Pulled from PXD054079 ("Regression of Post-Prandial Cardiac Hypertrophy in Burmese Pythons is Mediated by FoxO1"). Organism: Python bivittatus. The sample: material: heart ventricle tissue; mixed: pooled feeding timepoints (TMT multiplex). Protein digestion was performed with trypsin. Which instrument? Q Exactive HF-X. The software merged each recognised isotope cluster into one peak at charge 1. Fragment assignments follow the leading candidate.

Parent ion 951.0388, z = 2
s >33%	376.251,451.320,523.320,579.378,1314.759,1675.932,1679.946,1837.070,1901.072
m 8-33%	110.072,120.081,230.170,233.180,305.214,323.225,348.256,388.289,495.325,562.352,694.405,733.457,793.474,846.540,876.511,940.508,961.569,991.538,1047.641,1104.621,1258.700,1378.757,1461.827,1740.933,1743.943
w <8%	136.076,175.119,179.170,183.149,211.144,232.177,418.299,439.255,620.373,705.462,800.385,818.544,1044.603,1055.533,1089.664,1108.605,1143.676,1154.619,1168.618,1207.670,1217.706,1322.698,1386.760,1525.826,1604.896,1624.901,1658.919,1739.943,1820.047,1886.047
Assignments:
m/z 376.25: b1
m/z 523.32: b2
m/z 1901.07: precursor
m/z 579.38: y2
m/z 451.32: y1
m/z 1314.76: y9-CH4SO
m/z 305.21: tag ion
m/z 961.57: b6
m/z 694.41: y3
m/z 876.51: y5-CH4SO
m/z 495.33: a2
m/z 733.46: b4
m/z 348.26: a1
m/z 991.54: y6-CH4SO
m/z 1461.83: y10-CH4SO
m/z 1258.70: b9-CH4SO
m/z 846.54: b5
m/z 1378.76: y9
m/z 562.35: y2-NH3
m/z 1104.62: y7-CH4SO
m/z 120.08: immonium F
m/z 793.47: y4
m/z 940.51: y5
m/z 1322.70: b9
m/z 705.46: a4
m/z 1055.53: y6
m/z 1044.60: b7-CH4SO
m/z 211.14: PL internal
m/z 439.26: PLLD internal
m/z 1525.83: y10
m/z 183.15: PL-CO internal
m/z 1143.68: b8-CH4SO
m/z 1168.62: y7
m/z 818.54: a5
m/z 1386.76: b10-CH4SO
m/z 1108.61: b7
m/z 620.37: b3
m/z 1217.71: y8-CH4SO
m/z 1207.67: b8
Sequence: (+304.21)-AFPLLDM(+15.99)VDQK(+304.21) (99%)
Formula: C74[13C]14H143N15[15N]4O24S; Cleavages seen: 10 of 10; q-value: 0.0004; Taxon: Python bivittatus; Order taken from the database: none